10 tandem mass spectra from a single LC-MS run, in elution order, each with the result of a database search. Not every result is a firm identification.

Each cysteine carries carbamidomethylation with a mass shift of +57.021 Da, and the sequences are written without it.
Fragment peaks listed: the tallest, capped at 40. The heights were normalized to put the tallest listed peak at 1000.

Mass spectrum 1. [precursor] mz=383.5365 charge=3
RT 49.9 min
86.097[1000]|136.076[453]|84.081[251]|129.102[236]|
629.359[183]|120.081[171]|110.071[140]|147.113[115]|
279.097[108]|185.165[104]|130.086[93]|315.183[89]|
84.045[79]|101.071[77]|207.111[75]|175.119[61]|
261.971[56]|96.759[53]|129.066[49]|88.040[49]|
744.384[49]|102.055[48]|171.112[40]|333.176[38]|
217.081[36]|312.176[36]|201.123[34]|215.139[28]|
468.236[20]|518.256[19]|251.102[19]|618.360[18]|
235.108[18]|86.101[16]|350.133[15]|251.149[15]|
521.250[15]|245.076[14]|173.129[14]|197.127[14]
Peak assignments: 147.113 (y1+); 333.176 (y3+); 629.359 (y6+); 315.183 (y6++); 744.384 (y7+); 518.256 (y10++); 171.112 (b2+); 129.102 (y1-H2O+); 130.086 (y1-NH3+); 101.071 (int(GA-CO)); 129.066 (int(GA)); 207.111 (int(AY-CO)); 235.108 (int(AY)); 251.102 (int(YD-CO)); 279.097 (int(YD)); 350.133 (int(AYD)); 84.045 (immonium E-H2O); 84.081 (immonium K-NH3); 86.097 (immonium L/I); 88.040 (immonium D); 102.055 (immonium E); 136.076 (immonium Y)
Peptide candidates:
* IGAYDPAKGEK [secure, 99%]

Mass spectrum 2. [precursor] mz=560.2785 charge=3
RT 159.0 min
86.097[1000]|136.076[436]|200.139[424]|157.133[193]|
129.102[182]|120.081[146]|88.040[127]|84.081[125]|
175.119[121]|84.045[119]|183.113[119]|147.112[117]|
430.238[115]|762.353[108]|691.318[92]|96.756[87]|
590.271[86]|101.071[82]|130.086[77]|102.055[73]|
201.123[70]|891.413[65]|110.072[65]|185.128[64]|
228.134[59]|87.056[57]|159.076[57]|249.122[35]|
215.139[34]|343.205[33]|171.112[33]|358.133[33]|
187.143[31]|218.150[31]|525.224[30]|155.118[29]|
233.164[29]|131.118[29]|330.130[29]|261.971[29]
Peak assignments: 175.119 (y1+); 343.205 (y3+); 430.238 (y4+); 590.271 (y5+); 691.318 (y6+); 762.353 (y7+); 185.128 (b2+); 525.224 (b5-NH3+); 157.133 (a2+); 171.112 (int(VA)); 358.133 (int(DNQ)); 84.045 (immonium Q-NH3); 86.097 (immonium L/I); 87.056 (immonium N); 88.040 (immonium D); 101.071 (immonium Q); 136.076 (immonium Y)
Peptide candidates:
* ALDNQIYVATCSPAR [secure, 99%]

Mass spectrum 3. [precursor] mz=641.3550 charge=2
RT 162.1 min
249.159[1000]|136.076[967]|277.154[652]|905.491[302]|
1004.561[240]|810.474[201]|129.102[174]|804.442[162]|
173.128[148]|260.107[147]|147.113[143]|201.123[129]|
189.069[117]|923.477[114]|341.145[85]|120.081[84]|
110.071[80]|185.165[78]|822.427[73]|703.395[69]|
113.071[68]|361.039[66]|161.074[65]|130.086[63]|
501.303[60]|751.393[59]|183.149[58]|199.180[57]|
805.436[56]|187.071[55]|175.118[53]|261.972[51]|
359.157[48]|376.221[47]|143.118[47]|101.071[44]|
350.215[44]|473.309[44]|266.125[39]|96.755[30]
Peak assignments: 147.113 (y1+); 810.474 (y8+); 187.071 (b2+); 359.157 (b4+); 129.102 (y1-H2O+); 130.086 (y1-NH3+); 201.123 (y2-NH3+); 341.145 (b4-H2O+)
Peptide candidates:
* DAATLPPGEVIAK [probable, 90%]
Probable second peptide in the scan: YLVTTTENVLK (2+, m/z 640.86): 277.154 (b2+); 376.221 (b3+); 473.309 (y4+); 703.395 (y6+); 804.442 (y7+); 905.491 (y8+); 1004.561 (y9+)

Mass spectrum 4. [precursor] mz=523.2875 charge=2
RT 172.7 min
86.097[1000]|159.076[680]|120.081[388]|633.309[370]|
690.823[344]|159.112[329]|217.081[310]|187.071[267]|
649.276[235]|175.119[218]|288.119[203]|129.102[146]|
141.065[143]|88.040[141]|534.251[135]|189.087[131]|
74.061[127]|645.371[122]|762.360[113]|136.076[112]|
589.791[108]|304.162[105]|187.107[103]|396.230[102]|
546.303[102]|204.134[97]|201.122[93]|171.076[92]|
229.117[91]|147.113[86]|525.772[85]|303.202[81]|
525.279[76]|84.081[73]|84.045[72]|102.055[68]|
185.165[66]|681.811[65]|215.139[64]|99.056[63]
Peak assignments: 147.113 (y1+); 204.134 (y2+); 303.202 (y3+); 546.303 (y5+); 645.371 (y6+); 217.081 (b2+); 288.119 (b3+); 129.102 (y1-H2O+); 187.107 (y2-NH3+); 74.061 (a1+); 189.087 (a2+); 84.081 (immonium K-NH3); 86.097 (immonium L/I); 88.040 (immonium D)
Peptide candidates:
* TDAIVGWVGK [secure, 99%]

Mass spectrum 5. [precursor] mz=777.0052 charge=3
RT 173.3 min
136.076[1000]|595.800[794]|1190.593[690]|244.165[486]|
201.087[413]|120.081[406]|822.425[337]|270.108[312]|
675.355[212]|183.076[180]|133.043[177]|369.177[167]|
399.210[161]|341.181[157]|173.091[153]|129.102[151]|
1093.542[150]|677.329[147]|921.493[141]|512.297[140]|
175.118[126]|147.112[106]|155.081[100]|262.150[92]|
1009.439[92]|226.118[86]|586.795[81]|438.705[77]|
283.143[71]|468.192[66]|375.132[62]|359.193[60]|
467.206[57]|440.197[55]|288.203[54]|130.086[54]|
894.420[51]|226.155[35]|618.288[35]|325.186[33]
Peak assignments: 147.112 (y1+); 244.165 (y2+); 359.193 (y3+); 618.288 (y5+); 1009.439 (y9+); 226.118 (b2+); 325.186 (b3+); 129.102 (y1-H2O+); 130.086 (y1-NH3+); 226.155 (y2-H2O+); 341.181 (y3-H2O+); 467.206 (b4-H2O+); 468.192 (b4-NH3+); 894.420 (b8-H2O+); 375.132 (int(CVD)); 120.081 (immonium F); 133.043 (immonium C(cam)); 136.076 (immonium Y)
Peptide candidates:
* QPVCPQTTFTCGNGYCVDPK [probable, 90%]

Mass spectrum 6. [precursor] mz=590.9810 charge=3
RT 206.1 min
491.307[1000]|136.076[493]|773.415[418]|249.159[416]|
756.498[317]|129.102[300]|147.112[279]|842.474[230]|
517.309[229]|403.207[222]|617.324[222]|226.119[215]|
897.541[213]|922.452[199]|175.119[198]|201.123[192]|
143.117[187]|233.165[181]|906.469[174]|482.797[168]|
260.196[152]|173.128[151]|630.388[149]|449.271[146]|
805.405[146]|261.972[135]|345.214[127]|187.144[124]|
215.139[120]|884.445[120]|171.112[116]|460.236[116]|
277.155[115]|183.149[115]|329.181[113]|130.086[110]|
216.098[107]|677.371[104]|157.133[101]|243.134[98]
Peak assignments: 147.112 (y1+); 260.196 (y2+); 617.324 (y5+); 773.415 (y7+); 215.139 (b2+); 329.181 (b3+); 129.102 (y1-H2O+); 130.086 (y1-NH3+); 884.445 (y8-NH3+); 187.144 (a2+)
Peptide candidates:
* ITNLEGELQGVNENLK [probable, 90%]

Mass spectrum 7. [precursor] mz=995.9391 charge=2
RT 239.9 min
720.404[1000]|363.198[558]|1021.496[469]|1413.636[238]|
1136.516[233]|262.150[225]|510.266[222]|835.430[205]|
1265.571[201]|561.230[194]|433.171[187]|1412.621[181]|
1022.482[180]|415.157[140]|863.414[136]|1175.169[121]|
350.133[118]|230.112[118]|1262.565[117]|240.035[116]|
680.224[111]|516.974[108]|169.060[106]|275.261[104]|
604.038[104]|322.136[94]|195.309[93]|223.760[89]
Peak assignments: 262.150 (y2+); 363.198 (y3+); 510.266 (y4+); 720.404 (y6+); 835.430 (y7+); 1021.496 (y9+); 1136.516 (y10+); 1265.571 (y11+); 1412.621 (y12+); 350.133 (b3+); 169.060 (b2-H2O+); 433.171 (b4-H2O+); 561.230 (b5-H2O+); 322.136 (a3+); 230.112 (int(TQ)); 1413.636 (y12+ isotope)
Peptide candidates:
* EGYTQFEDGEDPLFTSR [secure, 99%]

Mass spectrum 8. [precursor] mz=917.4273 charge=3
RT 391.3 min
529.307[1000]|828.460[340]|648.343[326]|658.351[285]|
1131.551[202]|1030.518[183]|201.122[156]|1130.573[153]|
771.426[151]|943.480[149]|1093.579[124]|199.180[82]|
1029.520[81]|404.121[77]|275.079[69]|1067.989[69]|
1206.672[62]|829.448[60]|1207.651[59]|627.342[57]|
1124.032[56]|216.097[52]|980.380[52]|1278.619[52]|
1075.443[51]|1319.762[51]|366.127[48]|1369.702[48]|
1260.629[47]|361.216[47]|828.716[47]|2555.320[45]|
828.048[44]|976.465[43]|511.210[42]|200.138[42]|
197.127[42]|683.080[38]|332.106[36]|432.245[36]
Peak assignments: 361.216 (y3+); 529.307 (y5+); 658.351 (y6+); 771.426 (y7+); 828.460 (y8+); 1029.520 (y10+); 1130.573 (y11+); 201.122 (b2+); 1260.629 (y12-NH3+); 980.380 (b9-H2O+); 216.097 (int(TN)); 332.106 (int(DTD)); 366.127 (int(SYD))
Peptide candidates:
* ISYDTDTDSLTNFFTSNGLEPASVR [probable, 90%]

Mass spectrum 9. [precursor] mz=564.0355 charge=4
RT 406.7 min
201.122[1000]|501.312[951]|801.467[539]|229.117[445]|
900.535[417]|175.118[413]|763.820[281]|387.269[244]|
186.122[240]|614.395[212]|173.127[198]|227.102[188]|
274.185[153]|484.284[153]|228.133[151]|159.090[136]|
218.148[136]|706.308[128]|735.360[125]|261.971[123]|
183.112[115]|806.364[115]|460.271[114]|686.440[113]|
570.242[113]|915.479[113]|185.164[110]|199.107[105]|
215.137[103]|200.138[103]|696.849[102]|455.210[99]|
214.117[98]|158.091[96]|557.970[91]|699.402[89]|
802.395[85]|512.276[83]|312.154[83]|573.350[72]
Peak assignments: 175.118 (y1+); 274.185 (y2+); 387.269 (y3+); 501.312 (y4+); 614.395 (y5+); 706.308 (b12++); 763.820 (b13++); 158.091 (y1-NH3+); 484.284 (y4-NH3+); 455.210 (int(PEID)); 570.242 (int(PEIDD))
Peptide candidates:
* VSNHEDM[Oxidation]KPEIDDLLNLVR [probable, 90%]

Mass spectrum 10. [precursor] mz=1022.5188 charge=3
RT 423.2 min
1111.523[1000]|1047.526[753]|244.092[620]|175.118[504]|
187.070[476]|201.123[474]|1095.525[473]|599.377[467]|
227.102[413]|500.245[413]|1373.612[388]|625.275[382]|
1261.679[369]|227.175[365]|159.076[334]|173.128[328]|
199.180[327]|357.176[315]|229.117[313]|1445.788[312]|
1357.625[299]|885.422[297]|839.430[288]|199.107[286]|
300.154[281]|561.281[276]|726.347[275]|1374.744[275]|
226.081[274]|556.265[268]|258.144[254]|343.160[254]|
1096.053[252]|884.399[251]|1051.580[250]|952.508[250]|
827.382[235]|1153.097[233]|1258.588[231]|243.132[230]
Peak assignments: 599.377 (y5+); 1096.053 (y20++); 187.070 (b2+); 300.154 (b3+); 258.144 (y2-H2O+); 159.076 (a2+)
Peptide candidates:
* GELDSFLIEISGDILAYKDSDGQPLLEK [uncertain, 60%]
* other [uncertain, 40%]

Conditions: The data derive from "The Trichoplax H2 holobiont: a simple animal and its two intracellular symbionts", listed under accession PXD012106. The biological material was derived from Trichoplax sp. H2. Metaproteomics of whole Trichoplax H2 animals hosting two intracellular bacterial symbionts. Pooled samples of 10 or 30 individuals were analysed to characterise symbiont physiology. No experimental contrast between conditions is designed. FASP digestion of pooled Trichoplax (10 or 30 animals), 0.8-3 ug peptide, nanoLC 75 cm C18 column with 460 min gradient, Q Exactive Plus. Recorded for this sample: material: whole animals. The sample was digested using trypsin. The data were collected using HCD fragmentation.